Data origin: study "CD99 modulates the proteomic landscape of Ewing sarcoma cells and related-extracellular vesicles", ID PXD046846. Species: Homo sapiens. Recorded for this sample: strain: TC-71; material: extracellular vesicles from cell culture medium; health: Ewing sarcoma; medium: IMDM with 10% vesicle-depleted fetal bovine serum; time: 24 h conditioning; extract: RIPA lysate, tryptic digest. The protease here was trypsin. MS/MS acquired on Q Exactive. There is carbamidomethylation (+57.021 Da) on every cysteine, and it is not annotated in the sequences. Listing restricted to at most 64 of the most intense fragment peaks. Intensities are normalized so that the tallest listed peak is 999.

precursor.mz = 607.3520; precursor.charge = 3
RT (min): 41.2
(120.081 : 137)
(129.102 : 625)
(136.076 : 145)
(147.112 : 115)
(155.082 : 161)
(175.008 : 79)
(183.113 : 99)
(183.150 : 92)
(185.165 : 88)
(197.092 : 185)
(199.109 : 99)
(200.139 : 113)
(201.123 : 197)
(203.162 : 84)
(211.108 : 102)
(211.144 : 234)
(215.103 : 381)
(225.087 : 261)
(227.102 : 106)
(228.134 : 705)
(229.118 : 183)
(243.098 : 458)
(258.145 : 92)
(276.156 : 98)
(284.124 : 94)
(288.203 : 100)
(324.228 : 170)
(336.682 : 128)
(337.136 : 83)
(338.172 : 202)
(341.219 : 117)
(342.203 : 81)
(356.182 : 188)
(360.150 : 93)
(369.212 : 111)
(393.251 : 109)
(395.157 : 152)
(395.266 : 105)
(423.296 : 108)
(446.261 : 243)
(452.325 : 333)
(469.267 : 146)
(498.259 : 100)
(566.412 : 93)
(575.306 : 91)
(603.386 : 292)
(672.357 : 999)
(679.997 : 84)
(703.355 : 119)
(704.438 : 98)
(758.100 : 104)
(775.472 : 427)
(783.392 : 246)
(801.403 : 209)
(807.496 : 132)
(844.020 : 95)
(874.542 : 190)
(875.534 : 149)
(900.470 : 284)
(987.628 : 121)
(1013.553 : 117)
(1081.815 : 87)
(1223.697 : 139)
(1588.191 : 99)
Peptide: [+26.0157]-DTIIKPLLVEPEGLEK, 0.90
Modifications: an acetaldehyde adduct on the N-terminus
Calculated mass: 1819.0343 Da
Precursor mass error: -0.1 ppm
Intensity explained: 51%
Cleavages seen: 12 of 15
Source protein: Alpha-2-macroglobulin (A2M, Q7SIH1)
Position in protein: 898-913
Measured neutral mass: 1819.034 Da
Residues the ladder does not order: D1-T2, P6-L7, G13-L14
Peak identities: y6 at 672.357, y1-H2O at 129.102, b2 at 243.098, a2 at 215.103, IIKP internal at 452.325, y8 at 900.470, b2-H2O at 225.087, y7-H2O at 783.392, y4 at 446.261, y7 at 801.403, b3-H2O at 338.172, b3 at 356.182, PLL internal at 324.228, b4 at 469.267, y11 at 1223.697, b7 at 807.496, y6++ at 336.682, y9 at 1013.553, y1 at 147.112, PLLV internal at 423.296, y2 at 276.156, PEG internal at 284.124, y2-H2O at 258.145, y5 at 575.306, LVE internal at 342.203